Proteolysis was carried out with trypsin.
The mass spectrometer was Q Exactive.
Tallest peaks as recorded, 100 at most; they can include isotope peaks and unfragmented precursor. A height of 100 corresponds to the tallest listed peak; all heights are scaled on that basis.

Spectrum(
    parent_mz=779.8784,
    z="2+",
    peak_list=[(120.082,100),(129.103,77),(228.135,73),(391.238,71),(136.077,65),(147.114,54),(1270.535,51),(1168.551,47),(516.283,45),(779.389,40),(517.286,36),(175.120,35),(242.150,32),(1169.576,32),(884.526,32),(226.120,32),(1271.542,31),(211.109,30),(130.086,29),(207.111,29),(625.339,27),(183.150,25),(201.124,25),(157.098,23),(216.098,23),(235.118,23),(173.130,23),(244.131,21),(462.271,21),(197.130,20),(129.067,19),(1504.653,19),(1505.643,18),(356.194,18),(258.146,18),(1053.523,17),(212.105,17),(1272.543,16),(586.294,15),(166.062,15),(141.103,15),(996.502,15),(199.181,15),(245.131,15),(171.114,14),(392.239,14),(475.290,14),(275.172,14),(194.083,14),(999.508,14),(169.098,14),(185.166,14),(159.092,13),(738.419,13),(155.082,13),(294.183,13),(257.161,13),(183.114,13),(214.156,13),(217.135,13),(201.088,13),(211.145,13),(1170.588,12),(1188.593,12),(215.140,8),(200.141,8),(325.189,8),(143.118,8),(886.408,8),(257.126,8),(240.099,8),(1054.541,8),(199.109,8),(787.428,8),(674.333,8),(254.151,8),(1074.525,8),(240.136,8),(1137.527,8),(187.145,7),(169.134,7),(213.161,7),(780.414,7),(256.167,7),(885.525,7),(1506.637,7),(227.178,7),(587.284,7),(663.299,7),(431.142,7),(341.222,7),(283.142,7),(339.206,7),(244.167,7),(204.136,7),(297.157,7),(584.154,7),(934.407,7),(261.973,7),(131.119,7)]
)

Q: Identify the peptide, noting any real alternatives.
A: VGSFN[Deamidated]GEEIYAPFK, probability 99%

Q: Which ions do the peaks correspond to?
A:
imm F: 120.082
a(2): 129.103
y(1)-NH3: 130.086
imm Y: 136.077
y(1): 147.114
b(2): 157.098
b(3)-H2O: 226.120
b(3): 244.131
y(2): 294.183
y(3): 391.238
y(3) isotope: 392.239
internal-N[Deamidated]GEE: 431.142
y(4): 462.271
y(5): 625.339
y(6): 738.419
b(9): 934.407
y(8): 996.502
y(9): 1053.523
y(10): 1168.551

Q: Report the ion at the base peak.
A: The annotation at m/z 120.082 is imm F, which stands for the immonium ion of phenylalanine.

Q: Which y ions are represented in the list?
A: y1, y2, y3, y4, y5, y6, y8, y9 and y10.

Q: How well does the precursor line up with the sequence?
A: Error +4.6 ppm vs. calculated m/z 779.8748.

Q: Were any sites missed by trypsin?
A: No missed cleavages.